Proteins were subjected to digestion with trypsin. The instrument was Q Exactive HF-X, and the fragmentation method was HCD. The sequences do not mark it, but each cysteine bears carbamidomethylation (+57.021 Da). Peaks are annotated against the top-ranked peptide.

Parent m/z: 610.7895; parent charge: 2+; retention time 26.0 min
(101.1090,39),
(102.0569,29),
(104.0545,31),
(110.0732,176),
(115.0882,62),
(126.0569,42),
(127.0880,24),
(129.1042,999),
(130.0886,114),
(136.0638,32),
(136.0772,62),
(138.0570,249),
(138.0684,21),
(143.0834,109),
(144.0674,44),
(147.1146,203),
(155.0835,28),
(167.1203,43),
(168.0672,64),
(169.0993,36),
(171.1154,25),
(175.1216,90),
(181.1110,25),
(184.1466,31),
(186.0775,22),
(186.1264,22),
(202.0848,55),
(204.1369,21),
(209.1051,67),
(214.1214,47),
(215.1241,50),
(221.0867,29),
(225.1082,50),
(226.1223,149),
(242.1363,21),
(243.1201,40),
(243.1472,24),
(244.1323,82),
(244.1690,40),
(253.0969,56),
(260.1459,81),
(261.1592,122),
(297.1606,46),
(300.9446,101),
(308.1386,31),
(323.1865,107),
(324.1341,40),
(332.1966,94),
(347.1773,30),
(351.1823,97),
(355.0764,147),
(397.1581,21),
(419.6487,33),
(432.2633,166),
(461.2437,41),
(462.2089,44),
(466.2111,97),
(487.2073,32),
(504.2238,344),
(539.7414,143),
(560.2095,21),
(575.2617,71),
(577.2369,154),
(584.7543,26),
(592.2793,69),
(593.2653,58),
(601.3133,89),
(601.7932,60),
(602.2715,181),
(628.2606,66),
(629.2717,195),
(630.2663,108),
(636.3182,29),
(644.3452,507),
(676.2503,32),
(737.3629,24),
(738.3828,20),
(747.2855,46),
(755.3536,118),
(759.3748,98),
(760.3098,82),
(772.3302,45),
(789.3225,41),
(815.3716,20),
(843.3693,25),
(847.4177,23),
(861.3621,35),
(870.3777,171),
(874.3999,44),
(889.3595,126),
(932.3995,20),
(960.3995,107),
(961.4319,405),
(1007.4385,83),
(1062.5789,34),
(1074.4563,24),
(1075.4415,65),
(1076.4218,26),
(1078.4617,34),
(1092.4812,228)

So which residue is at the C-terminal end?
R (arginine).

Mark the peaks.
y1+ at 175.1216; y4+ at 432.2633; y6+ at 644.3452; y7+ at 759.3748; y8+ at 874.3999; y9+ at 961.4319; y10+ at 1092.4812; b2+ at 260.1459; b3+ at 347.1773; b4+ at 462.2089; b5+ at 577.2369; b7+ at 789.3225; y10-H2O+ at 1074.4563; y10-NH3+ at 1075.4415; b2-H2O+ at 242.1363; b2-NH3+ at 243.1201; b5-NH3+ at 560.2095; a1+ at 101.1090; p-H2O++ at 601.7932; p-NH3++ at 602.2715; immonium M at 104.0545

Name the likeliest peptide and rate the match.
KMSDDPDSAVR
Confidence: very high, 99%